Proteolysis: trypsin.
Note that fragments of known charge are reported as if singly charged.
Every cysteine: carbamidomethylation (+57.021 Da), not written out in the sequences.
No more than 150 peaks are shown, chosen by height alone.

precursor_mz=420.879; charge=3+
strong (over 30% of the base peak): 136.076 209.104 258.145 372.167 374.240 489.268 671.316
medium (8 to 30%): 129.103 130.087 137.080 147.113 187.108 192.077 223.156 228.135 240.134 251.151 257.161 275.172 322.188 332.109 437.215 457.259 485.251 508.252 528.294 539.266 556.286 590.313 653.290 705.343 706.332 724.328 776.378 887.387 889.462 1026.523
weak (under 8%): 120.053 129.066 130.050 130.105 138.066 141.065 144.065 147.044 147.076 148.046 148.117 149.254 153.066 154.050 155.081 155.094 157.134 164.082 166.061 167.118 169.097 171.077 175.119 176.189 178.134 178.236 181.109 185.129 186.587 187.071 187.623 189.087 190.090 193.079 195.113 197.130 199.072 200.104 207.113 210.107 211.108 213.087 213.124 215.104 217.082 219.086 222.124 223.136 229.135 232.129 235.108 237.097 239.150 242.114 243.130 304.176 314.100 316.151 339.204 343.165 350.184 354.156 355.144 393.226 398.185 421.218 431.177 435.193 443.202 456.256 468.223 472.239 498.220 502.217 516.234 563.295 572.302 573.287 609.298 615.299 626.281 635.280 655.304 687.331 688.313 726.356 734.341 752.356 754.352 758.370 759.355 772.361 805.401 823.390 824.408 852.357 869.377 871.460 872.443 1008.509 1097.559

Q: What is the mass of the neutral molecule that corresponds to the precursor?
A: In daltons, 1259.615, from (m/z − 1.00728) × 3.

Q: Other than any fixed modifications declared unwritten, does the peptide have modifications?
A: No reportable modification.

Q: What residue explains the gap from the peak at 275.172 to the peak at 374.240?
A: Peak-to-peak difference 99.068; matches valine (V), residue mass 99.068.

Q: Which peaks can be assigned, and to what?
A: 147.113 y1, 275.172 y2, 374.240 y3, 187.623 y3++, 489.268 y4, 590.313 y5, 705.343 y6, 776.378 y7, 889.462 y8, 1026.523 y9, 1097.559 y10, 235.108 b2, 372.167 b3, 186.587 b3++, 485.251 b4, 243.130 b4++, 556.286 b5, 671.316 b6, 772.361 b7, 887.387 b8, 129.103 y1-H2O, 130.087 y1-NH3, 257.161 y2-H2O, 258.145 y2-NH3, 472.239 y4-NH3, 572.302 y5-H2O, 573.287 y5-NH3, 687.331 y6-H2O, 688.313 y6-NH3, 758.370 y7-H2O, 759.355 y7-NH3, 871.460 y8-H2O, 872.443 y8-NH3, 1008.509 y9-H2O, 354.156 b3-H2O, 754.352 b7-H2O, 869.377 b8-H2O, 435.193 b8-H2O++, 207.113 a2, 457.259 a4, 528.294 a5, 157.134 internal LA-CO, 181.109 internal AH-CO, 185.129 internal LA, 187.071 internal AD, 187.108 internal DV-CO, 189.087 internal DT-CO, 199.072 internal DT-H2O, 209.104 internal AH, 215.104 internal DV, 217.082 internal DT, 223.156 internal HL-CO, 228.135 internal VQ, 251.151 internal HL, 314.100 internal DTD-H2O, 316.151 internal TDV, 322.188 internal AHL, 332.109 internal DTD, 343.165 internal DVQ, 393.226 internal AHLA, 431.177 internal DTDV, 437.215 internal HLAD, 136.076 Y immonium, 130.105 y1-H2O M+1, 137.080 Y immonium M+1, 148.117 y1 M+1, 190.090 internal DT-CO M+1, 210.107 internal AH M+1

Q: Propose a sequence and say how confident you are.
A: YAHLADTDVQK (99%)

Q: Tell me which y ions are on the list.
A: y1, y2, y3, y4, y5, y6, y7, y8, y9 and y10.